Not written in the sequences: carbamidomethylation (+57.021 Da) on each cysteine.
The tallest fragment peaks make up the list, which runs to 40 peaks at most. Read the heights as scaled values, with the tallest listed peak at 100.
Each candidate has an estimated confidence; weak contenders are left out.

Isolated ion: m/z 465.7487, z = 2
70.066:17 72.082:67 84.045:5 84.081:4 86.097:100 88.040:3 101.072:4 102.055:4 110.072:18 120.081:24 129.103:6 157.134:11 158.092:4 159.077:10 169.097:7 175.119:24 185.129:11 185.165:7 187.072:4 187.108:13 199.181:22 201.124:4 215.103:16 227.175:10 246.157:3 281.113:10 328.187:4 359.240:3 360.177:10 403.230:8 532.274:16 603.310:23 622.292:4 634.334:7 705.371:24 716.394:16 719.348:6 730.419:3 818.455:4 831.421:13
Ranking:
  VDLAEIDR | almost certain
Formula: C39H67N11O15 | Monoisotopic mass: 929.4818 Da | Share of listed intensity explained: 61% | Bond coverage: 6 of 7 | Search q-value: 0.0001 | Species: Myxococcus xanthus | Residues whose order the peaks leave open: I6-D7
Peak labels: imm V (72.08), imm E-H2O (84.05), imm L/I (86.10), imm D (88.04), imm E (102.06), int(LA-CO) (157.13), y1-NH3 (158.09), y1 (175.12), int(LA) (185.13), a2 (187.11), b2 (215.10), b3 (328.19), y3 (403.23), y4 (532.27), y5 (603.31), y6 (716.39), y7 (831.42)

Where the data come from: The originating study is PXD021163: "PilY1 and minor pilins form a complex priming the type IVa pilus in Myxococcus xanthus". Source species: Myxococcus xanthus DK 1622. Experimental condition: strain: DK1622 derivative. Protein digestion was performed with trypsin. MS used: Q Exactive.